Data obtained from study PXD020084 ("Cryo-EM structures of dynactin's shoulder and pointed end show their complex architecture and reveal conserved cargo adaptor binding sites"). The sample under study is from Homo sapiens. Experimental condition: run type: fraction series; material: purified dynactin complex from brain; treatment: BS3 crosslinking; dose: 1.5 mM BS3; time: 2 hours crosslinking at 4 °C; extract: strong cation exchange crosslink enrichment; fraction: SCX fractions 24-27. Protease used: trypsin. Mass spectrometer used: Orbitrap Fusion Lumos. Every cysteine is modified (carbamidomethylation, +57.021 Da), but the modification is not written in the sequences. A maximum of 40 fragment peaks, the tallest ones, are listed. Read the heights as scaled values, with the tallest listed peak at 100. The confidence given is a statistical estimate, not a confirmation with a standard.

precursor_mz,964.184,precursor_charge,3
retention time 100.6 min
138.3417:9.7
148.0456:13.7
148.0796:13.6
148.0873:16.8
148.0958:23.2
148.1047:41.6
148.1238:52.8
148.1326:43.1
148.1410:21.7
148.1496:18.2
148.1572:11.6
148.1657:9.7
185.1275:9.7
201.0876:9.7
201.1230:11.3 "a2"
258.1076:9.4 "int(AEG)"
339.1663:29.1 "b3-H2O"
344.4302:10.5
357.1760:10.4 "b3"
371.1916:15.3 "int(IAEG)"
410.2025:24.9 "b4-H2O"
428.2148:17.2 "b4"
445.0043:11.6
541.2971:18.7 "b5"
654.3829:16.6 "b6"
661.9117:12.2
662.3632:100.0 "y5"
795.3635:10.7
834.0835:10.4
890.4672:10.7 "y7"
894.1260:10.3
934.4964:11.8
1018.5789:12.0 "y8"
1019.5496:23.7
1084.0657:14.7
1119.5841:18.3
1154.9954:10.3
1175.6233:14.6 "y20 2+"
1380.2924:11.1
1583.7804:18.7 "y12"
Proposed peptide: EVQALIAEGIALVWESYKLDPYVQR
Estimated probability: 0.90
Close rivals: n/a
Elemental formula: C134H208N32O39; Explained intensity: 41%; Bonds covered: 8 of 24; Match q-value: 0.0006; Protein's organism: Homo sapiens